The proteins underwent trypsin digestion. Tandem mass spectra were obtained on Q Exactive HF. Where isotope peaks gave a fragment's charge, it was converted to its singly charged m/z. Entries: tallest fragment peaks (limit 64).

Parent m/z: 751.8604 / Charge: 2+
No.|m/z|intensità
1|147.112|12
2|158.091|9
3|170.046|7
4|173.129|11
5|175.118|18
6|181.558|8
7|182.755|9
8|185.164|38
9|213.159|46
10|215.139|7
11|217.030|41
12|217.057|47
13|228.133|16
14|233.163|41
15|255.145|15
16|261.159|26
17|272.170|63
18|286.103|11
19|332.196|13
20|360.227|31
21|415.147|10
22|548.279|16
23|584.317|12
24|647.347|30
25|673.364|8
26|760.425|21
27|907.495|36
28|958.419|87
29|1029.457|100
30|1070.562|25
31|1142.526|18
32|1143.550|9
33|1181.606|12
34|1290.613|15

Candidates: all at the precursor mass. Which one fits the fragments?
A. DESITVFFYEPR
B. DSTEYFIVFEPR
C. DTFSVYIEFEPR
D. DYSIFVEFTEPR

Answer: B (DSTEYFIVFEPR).

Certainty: very high, 99%
Identified fragments: 272.17 -> y2, 907.50 -> y7, 360.23 -> internal FIV, 647.35 -> y5, 1070.56 -> y8, 760.43 -> y6, 175.12 -> y1, 548.28 -> y4, 255.15 -> y2-NH3, 286.10 -> b3-H2O, 415.15 -> b4-H2O, 158.09 -> y1-NH3